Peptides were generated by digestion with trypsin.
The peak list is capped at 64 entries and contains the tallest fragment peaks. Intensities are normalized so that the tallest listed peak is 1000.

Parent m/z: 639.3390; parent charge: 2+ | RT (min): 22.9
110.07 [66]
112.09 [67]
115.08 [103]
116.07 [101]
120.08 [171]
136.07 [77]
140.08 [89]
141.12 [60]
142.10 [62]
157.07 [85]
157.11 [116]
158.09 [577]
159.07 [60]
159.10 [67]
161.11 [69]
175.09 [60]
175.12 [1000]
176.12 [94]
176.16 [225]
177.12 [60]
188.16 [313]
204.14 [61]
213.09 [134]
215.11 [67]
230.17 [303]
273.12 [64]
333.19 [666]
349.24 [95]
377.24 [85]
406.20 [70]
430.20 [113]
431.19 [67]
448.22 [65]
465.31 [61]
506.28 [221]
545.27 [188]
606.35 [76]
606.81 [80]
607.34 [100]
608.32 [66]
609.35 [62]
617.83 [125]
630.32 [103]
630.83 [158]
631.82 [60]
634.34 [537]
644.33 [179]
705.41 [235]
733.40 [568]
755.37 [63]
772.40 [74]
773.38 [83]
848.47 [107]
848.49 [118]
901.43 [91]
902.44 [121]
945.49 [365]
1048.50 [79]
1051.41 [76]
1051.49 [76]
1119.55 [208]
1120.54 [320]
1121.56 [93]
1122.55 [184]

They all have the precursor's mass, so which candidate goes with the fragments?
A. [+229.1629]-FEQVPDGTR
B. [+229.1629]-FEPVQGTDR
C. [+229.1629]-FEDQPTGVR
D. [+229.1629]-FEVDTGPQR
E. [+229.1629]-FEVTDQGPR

[+229.1629]-FEQVPDGTR, labeled A. b and y ions with a match: 12 for A, 6 for B, 5 for C, 5 for D and 5 for E.

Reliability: 0.99
Labelled peaks:
- 112.09: immonium R-NH3
- 120.08: immonium F
- 157.11: y1-H2O
- 158.09: y1-NH3
- 175.12: y1
- 213.09: int PD
- 230.17: whole tag
- 333.19: y3
- 349.24: a1
- 377.24: b1
- 430.20: y4-H2O
- 431.19: y4-NH3
- 448.22: y4
- 506.28: b2
- 545.27: y5
- 606.35: a3
- 630.83: precursor-NH3^2
- 634.34: b3
- 644.33: y6
- 705.41: a4
- 733.40: b4
- 755.37: y7-NH3
- 772.40: y7
- 901.43: y8
- 945.49: b6